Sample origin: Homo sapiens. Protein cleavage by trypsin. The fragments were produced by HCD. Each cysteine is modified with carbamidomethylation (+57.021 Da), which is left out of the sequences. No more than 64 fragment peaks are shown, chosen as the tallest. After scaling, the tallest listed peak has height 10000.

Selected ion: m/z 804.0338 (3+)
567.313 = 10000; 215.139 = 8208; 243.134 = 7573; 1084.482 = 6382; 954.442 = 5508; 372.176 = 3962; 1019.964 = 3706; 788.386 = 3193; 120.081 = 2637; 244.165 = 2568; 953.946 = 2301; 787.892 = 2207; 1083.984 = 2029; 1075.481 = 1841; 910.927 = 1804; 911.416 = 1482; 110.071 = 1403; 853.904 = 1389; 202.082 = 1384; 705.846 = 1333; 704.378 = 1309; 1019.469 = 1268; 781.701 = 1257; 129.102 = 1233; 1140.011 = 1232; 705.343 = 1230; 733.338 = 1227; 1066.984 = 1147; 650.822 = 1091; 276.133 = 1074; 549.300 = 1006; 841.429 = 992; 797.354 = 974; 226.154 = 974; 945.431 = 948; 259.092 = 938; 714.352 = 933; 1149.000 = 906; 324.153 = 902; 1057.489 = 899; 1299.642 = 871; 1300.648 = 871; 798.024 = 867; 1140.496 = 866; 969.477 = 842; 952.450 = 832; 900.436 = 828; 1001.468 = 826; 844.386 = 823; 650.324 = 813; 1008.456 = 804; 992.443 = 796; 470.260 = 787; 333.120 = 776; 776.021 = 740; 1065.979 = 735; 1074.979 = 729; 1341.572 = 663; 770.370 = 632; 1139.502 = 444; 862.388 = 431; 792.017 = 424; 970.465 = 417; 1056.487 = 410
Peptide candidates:
#1 LEEMSN(+0.98)MFQSSGVQHHPPEPK 55%
#2 LEEMSNMFQ(+0.98)SSGVQHHPPEPK 40%
The fragments leave the site open.
Source protein: StAR-related lipid transfer protein 7, mitochondrial (STARD7, Q9NQZ5) | Location: 105-125 | Neutral mass: 2409.080 Da
Fragment ions, assuming the first: 110.071 (Imm-H) | 120.081 (Imm-F) | 129.102 (y1-18) | 215.139 (a2) | 226.154 (y2-18) | 243.134 (b2) | 244.165 (y2) | 259.092 (int. EE) | 276.133 (int. FQ) | 324.153 (int. PPE) | 372.176 (b3) | 470.260 (y4) | 549.300 (y5-18) | 567.313 (y5) | 650.324 (y12^2) | 650.822 (y12^2 13C) | 704.378 (y6) | 705.343 (y13-18^2) | 705.846 (y13-17^2) | 714.352 (y13^2) | 787.892 (y14^2) | 788.386 (y14^2 13C) | 798.024 (precursor-18^3) | 841.429 (y7) | 910.927 (y16^2) | 945.431 (y17-18^2) | 952.450 (y8-17) | 954.442 (y17^2) | 969.477 (y8) | 1019.964 (y18^2) | 1075.481 (y19-18^2) | 1084.482 (y19^2) | 1140.011 (y20-18^2) | 1140.496 (y20-17^2) | 1149.000 (y20^2) | 1299.642 (y12) | 1300.648 (y12 13C)